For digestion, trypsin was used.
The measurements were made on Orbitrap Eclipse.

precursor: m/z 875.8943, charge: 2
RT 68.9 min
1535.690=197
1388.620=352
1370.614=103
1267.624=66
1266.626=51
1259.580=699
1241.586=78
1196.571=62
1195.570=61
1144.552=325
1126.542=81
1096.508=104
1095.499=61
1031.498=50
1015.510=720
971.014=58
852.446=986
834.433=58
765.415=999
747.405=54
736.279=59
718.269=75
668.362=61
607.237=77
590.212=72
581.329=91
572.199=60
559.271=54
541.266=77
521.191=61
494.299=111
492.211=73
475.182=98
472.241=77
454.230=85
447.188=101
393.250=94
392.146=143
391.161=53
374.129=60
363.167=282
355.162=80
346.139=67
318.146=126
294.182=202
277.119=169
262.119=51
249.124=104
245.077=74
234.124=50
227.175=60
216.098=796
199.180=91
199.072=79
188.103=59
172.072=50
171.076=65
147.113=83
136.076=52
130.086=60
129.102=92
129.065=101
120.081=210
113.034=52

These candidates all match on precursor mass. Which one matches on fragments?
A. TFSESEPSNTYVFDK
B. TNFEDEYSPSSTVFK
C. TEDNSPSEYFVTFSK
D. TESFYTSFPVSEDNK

TNFEDEYSPSSTVFK, option B. Matched b and y ions: 2 for A, 18 for B, 2 for C and 1 for D.

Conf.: 99%
Fragment assignments: 120.081 is imm(F); 129.102 is y1-H2O; 130.086 is y1-NH3; 136.076 is imm(Y); 147.113 is y1; 188.103 is a2; 199.072 is b2-NH3; 216.098 is b2; 234.124 is internal NF-CO; 245.077 is internal ED; 249.124 is internal FE-CO; 262.119 is internal NF; 277.119 is internal FE; 294.182 is y2; 346.139 is b3-NH3; 363.167 is b3; 391.161 is internal NFE; 392.146 is internal FED; 393.250 is y3; 472.241 is internal PSSTV; 475.182 is b4-NH3; 492.211 is b4; 494.299 is y4; 521.191 is internal FEDE; 581.329 is y5; 590.212 is b5-NH3; 607.237 is b5; 668.362 is y6; 718.269 is b6-H2O; 736.279 is b6; 747.405 is y7-H2O; 765.415 is y7; 834.433 is y8-H2O; 852.446 is y8; 1015.510 is y9; 1126.542 is y10-H2O; 1144.552 is y10; 1259.580 is y11; 1370.614 is y12-H2O; 1388.620 is y12; 1535.690 is y13